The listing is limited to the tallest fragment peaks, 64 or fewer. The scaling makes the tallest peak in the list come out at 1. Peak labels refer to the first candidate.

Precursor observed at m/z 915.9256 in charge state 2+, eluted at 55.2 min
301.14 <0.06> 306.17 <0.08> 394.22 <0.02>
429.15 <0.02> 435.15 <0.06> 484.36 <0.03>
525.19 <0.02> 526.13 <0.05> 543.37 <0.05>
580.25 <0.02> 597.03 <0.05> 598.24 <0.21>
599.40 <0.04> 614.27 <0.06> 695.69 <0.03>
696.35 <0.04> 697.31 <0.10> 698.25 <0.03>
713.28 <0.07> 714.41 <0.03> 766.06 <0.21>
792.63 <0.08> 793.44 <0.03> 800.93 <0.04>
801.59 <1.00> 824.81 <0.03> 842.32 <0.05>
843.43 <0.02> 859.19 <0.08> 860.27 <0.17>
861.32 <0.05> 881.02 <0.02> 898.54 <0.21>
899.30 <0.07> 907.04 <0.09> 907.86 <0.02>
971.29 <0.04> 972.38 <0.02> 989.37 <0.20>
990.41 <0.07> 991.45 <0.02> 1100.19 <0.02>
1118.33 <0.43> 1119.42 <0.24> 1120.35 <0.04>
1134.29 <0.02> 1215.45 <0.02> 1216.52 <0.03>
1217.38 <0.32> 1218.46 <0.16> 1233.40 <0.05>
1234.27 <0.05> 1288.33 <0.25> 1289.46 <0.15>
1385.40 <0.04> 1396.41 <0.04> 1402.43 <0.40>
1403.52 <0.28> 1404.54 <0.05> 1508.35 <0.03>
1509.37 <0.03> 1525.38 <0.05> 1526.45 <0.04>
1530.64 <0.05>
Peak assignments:
306.17: y2 +MR
435.15: y3 +E
598.24: y4 +Y
697.31: y5 +V
860.27: y6 +Y
989.37: y7 +E
1118.33: y8 +E
1217.38: y9 +V
1288.33: y10 +A
1402.43: y11 +N
1530.64: y12 +K
766.06: y12^2
801.59: y13^2 +A
301.14: b3 +NDA
429.15: b4 +K
543.37: b5 +N
614.27: b6 +A
713.28: b7 +V
1134.29: b10 +EEY
1233.40: b11 +V
1396.41: b12 +Y
580.25: y4-H2O
525.19: b5-H2O
526.13: b5-NH3
696.35: b7-NH3
1215.45: b11-H2O
1216.52: b11-NH3
907.04: precursor-H2O^2
599.40: y4 M+1
698.25: y5 M+1
714.41: b7 M+1
861.32: y6 M+1
990.41: y7 M+1
1119.42: y8 M+1
1218.46: y9 M+1
1234.27: b11 M+1
1289.46: y10 M+1
1403.52: y11 M+1
Rank 1: NDAKNAVEEYVYEMR
P(correct): 99%
Modifications: none; Precursor error: +6.1 ppm; Matched intensity: 82%; Bond coverage: 12 of 14; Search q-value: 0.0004; From protein: Heat shock 70 kDa protein 4 (HSPA4, P34932); Residues: 615-629; Species: Homo sapiens; Precursor neutral mass: 1829.837 Da

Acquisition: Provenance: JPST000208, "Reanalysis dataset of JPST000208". This sample is of Homo sapiens origin. The sample: material: cultured cells; health: colorectal cancer; mixed cell lines: SW480 (non-metastatic) and SW620 (metastatic). The proteins were cleaved with trypsin. MS/MS acquired on LTQ Orbitrap Velos. The fragment scans are low resolution (about ±0.5 m/z).